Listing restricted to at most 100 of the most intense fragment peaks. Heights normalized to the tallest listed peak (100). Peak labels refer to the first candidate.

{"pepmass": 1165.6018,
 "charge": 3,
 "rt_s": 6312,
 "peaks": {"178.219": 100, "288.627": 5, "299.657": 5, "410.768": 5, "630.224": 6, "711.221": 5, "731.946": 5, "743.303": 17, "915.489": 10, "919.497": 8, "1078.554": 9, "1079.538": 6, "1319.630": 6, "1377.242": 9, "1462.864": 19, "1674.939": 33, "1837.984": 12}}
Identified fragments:
- 1462.864: y13
- 731.946: y13++
- 1674.939: y15
- 1837.984: y16
- 919.497: y16++
- 630.224: b5
- 743.303: b6
Suggested sequence: C[Carbamidomethyl]PEDQLPLDYAK[GG]IYPDPELEVQVLGLPIR
Confidence: 0.60
Competing matches: -
Precursor neutral mass: 3493.784 Da

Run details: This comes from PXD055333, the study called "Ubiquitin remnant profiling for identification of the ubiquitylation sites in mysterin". This one is from Homo sapiens. Recorded for this sample: strain: HEK293T; material: cells; genotype: mysterin RING finger and RZ finger mutant (H4014N/H4509A) overexpression; extract: K-ε-GG ubiquitin remnant peptide enrichment. Protease used: trypsin. How were the spectra acquired? On Orbitrap Fusion Lumos, using HCD.